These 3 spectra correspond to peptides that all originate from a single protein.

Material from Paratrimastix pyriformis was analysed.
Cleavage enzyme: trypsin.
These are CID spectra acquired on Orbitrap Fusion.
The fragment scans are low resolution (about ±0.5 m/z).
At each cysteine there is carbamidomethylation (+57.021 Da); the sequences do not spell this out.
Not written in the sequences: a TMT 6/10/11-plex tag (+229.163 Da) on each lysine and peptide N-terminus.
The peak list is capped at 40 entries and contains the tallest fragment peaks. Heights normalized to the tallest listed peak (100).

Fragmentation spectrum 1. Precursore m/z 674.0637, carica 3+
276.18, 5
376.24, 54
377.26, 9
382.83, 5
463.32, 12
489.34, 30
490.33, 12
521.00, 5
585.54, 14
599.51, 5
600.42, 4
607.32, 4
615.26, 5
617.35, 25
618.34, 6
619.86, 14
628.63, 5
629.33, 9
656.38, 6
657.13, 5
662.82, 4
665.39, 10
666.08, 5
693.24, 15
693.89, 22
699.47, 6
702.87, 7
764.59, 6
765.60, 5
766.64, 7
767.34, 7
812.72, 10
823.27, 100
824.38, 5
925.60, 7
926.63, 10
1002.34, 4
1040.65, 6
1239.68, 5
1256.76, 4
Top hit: LENILLDESFQLK 99%
Marked peaks: {"y1": 376.24, "y1 isotope": 377.26, "y4^2+": 382.83, "b6^2+": 463.32, "y2": 489.34, "y2 isotope": 490.33, "b7^2+": 521.00, "b8^2+": 585.54, "y3-H2O": 599.51, "y3": 617.35, "y3 isotope": 618.34, "b9-H2O^2+": 619.86, "b9^2+": 629.33, "b4": 699.47, "y4": 764.59, "b5": 812.72, "b12^2+": 823.27, "b6": 925.60, "b7": 1040.65, "b9-NH3": 1239.68, "b9": 1256.76}

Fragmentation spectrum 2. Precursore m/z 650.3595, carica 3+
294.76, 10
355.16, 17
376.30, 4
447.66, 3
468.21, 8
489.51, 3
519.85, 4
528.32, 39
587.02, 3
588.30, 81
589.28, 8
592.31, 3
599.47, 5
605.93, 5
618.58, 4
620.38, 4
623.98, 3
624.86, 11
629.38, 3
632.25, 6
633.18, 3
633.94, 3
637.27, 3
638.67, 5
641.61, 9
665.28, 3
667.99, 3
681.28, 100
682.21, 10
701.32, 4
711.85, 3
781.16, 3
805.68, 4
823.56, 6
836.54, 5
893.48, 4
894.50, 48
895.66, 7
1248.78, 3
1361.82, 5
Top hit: STEYLAPEQLPDK 99%
Marked peaks: {"y3^2+": 294.76, "y1": 376.30, "y7^2+": 528.32, "y3": 588.30, "y3 isotope": 589.28, "y9^2+": 620.38, "b9^2+": 624.86, "b10^2+": 681.28, "y4": 701.32, "b5": 823.56, "b6": 894.50, "b6 isotope": 895.66, "b9": 1248.78, "b10": 1361.82}

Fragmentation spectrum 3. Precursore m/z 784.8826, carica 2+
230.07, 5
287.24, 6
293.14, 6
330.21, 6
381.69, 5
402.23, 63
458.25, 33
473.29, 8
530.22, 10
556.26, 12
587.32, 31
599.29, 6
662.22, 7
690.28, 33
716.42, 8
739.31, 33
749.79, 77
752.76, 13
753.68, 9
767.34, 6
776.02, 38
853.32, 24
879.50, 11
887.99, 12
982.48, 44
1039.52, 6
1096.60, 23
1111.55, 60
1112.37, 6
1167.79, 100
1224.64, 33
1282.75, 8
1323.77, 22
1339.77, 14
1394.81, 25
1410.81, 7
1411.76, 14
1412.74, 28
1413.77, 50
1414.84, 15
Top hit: GDAGCYEELVAR 99%
Marked peaks: {"b1": 287.24, "b2": 402.23, "y4": 458.25, "b3": 473.29, "b4": 530.22, "y5": 587.32, "a5": 662.22, "b5": 690.28, "y6": 716.42, "precursor-H2O^2+": 776.02, "b6": 853.32, "y7": 879.50, "b7": 982.48, "y8": 1039.52, "y9": 1096.60, "b8": 1111.55, "b8 isotope": 1112.37, "y10": 1167.79, "b9": 1224.64, "y11": 1282.75, "b10": 1323.77, "b11": 1394.81}

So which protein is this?
Ribonuclease H2 subunit B (PAPYR_6949, A0ABQ8UE74).

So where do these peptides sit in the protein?
LENILLDESFQLK (703-715), STEYLAPEQLPDK (736-748), GDAGCYEELVAR (1033-1044).

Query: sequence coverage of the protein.
The protein has 1064 residues and they cover 38 of them (4%).